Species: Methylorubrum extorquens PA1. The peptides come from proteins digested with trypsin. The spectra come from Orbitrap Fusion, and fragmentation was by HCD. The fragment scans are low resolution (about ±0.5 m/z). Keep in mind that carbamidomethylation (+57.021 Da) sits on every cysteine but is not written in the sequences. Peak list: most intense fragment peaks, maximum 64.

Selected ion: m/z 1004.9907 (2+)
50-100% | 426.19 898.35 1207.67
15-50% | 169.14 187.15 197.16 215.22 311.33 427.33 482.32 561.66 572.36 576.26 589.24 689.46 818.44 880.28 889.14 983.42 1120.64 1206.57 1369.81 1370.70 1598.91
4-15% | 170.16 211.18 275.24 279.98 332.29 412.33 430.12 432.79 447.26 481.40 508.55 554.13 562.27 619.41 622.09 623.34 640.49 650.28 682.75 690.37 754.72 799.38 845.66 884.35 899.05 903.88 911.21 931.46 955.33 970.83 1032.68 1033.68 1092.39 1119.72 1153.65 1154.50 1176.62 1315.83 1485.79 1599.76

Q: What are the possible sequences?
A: TLPVNDYSSTIELEGDGAK
Assignment confidence: 0.99
Other contenders: none found

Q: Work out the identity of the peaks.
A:
187.15 a2
197.16 b2-H2O
215.22 b2
275.24 y3
447.26 y5
576.26 y6
623.34 b6-NH3
640.49 b6
689.46 y7
690.37 y7 iso1
818.44 y8
889.14 y17-H2O^2+
898.35 y17^2+
931.46 y9
1032.68 y10
1119.72 y11
1206.57 y12
1369.81 y13
1598.91 y15
1599.76 y15 iso1

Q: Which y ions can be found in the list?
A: y3, y5, y6, y7, y8, y9, y10, y11, y12, y13, y15 and y17.

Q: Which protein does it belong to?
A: MxaD family protein (TK0001_4135, A0A2N9ATS0), residues 119 to 137; it is shared, with other genes numbering 2.

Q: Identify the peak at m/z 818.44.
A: m/z 818.44 is identified as y8, representing the last 8 residues (ELEGDGAK), charge 1+.